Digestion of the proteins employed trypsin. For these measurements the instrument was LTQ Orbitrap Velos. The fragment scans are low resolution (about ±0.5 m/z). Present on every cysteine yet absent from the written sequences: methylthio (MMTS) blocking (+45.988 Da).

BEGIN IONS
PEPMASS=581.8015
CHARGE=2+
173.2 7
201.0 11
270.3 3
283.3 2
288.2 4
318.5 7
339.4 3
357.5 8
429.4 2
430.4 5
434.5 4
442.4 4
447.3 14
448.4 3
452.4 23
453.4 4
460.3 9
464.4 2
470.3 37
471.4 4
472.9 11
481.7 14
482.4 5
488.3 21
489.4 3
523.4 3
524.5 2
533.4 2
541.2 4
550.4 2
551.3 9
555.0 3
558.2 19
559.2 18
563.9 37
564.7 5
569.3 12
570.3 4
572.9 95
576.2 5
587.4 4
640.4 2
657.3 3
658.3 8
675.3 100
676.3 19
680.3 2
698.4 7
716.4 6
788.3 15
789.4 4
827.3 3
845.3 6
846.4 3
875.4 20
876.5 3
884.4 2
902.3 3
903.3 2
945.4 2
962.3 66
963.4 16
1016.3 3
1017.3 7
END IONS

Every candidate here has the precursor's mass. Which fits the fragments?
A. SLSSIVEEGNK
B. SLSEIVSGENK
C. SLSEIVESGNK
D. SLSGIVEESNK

A - SLSSIVEEGNK. Count the b and y ions that match: 16 for A, 9 for B, 9 for C and 7 for D.

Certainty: 0.99
Explained peaks:
a2	173.2
b2	201.0
b3	288.2
y4	447.3
y4 iso1	448.4
y9-H2O^2	472.9
y9^2	481.7
b5	488.3
b5 iso1	489.4
y5-H2O	558.2
b6-H2O	569.3
b6-H2O iso1	570.3
p-H2O^2	572.9
y5	576.2
b6	587.4
y6-H2O	657.3
y6-NH3	658.3
y6	675.3
y6 iso1	676.3
b7-H2O	698.4
b7	716.4
y7	788.3
y7 iso1	789.4
b8-H2O	827.3
b8	845.3
b8 iso1	846.4
y8	875.4
y8 iso1	876.5
b9-H2O	884.4
y9-NH3	945.4
y9	962.3
y9 iso1	963.4